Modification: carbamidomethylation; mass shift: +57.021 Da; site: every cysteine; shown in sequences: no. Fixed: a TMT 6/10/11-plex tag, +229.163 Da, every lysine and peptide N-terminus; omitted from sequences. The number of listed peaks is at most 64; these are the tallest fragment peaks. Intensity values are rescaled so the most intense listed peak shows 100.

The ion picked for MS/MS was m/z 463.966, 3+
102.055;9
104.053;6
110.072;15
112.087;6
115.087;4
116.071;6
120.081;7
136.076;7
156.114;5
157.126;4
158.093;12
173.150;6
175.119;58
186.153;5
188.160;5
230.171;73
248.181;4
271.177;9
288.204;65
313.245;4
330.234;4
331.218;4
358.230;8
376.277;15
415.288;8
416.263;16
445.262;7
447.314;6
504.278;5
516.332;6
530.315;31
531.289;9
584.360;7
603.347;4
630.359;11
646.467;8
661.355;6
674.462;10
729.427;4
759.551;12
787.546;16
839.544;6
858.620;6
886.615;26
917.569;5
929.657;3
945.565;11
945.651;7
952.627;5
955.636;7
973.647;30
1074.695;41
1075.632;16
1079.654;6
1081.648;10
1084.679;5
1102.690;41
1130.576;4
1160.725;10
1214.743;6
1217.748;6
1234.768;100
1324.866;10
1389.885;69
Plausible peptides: {"SKIVSEIR": "99%"}
Modified residues: only the fixed ones
Formula: C56[13C]8H114N14[15N]2O17
Monoisotopic mass: 1388.8757 Da
Intensity explained: 55%
Bonds covered: 6 of 7
Source protein: Pumilio homolog 2 (PUM2, Q8TB72)
Observed mass: 1388.876 Da
Annotation:
imm. E: 102.055
imm. R-NH3: 112.087
y1-NH3: 158.093
y1: 175.119
cleaved tag: 230.171
y2-NH3: 271.177
y2: 288.204
y4: 504.278
y5: 603.347
a2: 646.467
b2: 674.462
a3: 759.551
b3: 787.546
a4: 858.620
b4: 886.615
a5: 945.651
b5-H2O: 955.636
b5: 973.647
a6: 1074.695
b6-H2O: 1084.679
b6: 1102.690
prec: 1389.885

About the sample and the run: The sample originates from Homo sapiens. Sample details: strain: iPSC line with NKX2-1 GFP and SFTPC tdTomato reporters; material: iPSC-derived alveolar epithelial type 2 cells; genotype: doxycycline-inducible KRAS G12D in AAVS1; extract: whole proteome; tmt mix: doxycycline vs vehicle. Digestion enzyme: trypsin. Instrument of acquisition: Q Exactive HF-X. The software merged each recognised isotope cluster into one peak at charge 1.